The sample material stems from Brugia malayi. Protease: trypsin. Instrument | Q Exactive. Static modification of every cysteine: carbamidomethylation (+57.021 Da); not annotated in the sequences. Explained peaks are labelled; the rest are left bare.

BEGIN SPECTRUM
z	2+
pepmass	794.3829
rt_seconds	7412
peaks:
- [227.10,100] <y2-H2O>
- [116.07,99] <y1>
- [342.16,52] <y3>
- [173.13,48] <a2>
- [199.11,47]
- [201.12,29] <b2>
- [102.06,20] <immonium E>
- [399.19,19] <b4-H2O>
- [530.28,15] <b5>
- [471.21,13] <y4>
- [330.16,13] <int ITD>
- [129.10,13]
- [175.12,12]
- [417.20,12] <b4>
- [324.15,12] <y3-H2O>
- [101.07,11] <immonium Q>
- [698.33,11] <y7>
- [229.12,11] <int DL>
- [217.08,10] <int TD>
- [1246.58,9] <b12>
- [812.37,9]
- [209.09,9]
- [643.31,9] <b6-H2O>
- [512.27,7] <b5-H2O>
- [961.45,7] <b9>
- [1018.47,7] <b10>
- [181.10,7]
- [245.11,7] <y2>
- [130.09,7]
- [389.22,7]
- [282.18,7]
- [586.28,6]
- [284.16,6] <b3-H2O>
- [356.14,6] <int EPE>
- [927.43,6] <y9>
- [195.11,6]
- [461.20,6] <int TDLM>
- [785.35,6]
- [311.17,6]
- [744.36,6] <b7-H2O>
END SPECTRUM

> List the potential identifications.
  SITDLMTQAGVEPEP [99%]

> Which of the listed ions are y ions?
y1, y2, y3, y4, y7 and y9.

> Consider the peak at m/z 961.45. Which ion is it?
m/z 961.45: b9, the first 9 residues (SITDLMTQA), charge 1+.

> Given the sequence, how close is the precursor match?
Calculation gives m/z 794.3822, hence an error of +0.9 ppm.